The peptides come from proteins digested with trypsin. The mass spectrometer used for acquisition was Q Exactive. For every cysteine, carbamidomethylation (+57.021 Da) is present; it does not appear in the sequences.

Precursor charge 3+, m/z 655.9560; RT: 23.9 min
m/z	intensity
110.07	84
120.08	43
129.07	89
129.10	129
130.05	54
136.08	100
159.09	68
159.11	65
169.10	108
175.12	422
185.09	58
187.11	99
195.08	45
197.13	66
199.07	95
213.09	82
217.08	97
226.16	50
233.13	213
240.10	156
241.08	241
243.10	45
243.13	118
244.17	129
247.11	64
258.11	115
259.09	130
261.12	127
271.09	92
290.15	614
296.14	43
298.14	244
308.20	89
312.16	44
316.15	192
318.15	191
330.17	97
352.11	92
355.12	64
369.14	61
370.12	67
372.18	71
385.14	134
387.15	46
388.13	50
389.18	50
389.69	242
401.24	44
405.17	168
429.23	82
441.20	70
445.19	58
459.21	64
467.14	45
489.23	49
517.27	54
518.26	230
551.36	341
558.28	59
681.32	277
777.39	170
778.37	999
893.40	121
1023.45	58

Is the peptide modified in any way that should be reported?
Yes. Modification list: deamidation on N14.

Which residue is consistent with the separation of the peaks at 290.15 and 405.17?
It works out to 115.02, which fits asparagine (N) with deamidation (residue mass 115.03).

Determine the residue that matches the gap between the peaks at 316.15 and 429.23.
The difference is 113.08, which corresponds to leucine or isoleucine (L/I), residue mass 113.08.

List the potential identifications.
* VSEIEEEQEDPYLN(deam)DR [high]

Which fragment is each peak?
778.37 = y6, 290.15 = y2, 175.12 = y1, 681.32 = y5, 298.14 = b3-H2O, 389.69 = y6^2, 241.08 = int EE-H2O, 518.26 = y4, 233.13 = int PY-CO, 316.15 = b3, 405.17 = y3, 240.10 = int EQ-H2O, 259.09 = int EE, 261.12 = int PY, 893.40 = y7, 243.13 = int EI, 258.11 = int EQ, 169.10 = b2-H2O, 136.08 = immonium Y, 187.11 = b2, 217.08 = int SE, 330.17 = int SEI, 199.07 = int SE-H2O, 213.09 = int DP, 429.23 = b4, 372.18 = int EIE, 370.12 = int EEE-H2O, 159.11 = a2, 459.21 = int SEIE, 369.14 = int EEQ-H2O, 558.28 = b5, 185.09 = int DP-CO, 388.13 = int EEE, 489.23 = int DPYL, 387.15 = int EEQ, 401.24 = a4, 312.16 = int SEI-H2O

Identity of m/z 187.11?
m/z 187.11, ion b2, the first 2 residues (VS), charge 1+.

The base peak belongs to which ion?
m/z 778.37: y6, the last 6 residues (PYLNDR), charge 1+.

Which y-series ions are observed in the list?
y1, y2, y3, y4, y5, y6 and y7.